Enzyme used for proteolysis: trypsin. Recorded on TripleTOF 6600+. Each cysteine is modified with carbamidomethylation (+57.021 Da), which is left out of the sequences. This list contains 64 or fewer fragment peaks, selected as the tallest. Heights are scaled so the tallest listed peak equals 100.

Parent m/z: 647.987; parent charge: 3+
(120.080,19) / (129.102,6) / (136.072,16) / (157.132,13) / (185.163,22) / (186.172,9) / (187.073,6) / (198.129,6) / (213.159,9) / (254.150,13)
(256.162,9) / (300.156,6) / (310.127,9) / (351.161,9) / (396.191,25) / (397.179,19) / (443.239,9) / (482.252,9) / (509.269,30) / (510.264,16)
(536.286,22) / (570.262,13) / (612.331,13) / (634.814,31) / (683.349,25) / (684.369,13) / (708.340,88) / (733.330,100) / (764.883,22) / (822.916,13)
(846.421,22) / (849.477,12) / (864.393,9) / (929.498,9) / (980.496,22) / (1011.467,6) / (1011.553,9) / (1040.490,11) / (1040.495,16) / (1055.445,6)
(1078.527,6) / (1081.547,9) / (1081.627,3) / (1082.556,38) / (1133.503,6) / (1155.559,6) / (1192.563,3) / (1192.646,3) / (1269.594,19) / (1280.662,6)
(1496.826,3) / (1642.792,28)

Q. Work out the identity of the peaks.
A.
m/z 733.330: y6
m/z 846.421: y7 +I
m/z 1040.495: y9 +GH
m/z 634.814: y11 2+ +LD
m/z 708.340: y12 2+ +F
m/z 764.883: y13 2+ +I
m/z 1642.792: y14 +N
m/z 187.073: b2 +EG
m/z 300.156: b3 +I
m/z 310.127: y5-NH3 2+
m/z 396.191: b4-H2O
m/z 509.269: b5-H2O
m/z 1078.527: b10-H2O
m/z 120.080: Imm-F

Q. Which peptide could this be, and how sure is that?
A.
* EGINIFLDGHIPSENMR, 99%

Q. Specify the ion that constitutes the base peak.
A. m/z 733.330 is labelled y6, which refers to the last 6 residues (PSENMR), charge 1+.

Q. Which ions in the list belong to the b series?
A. b2 and b3.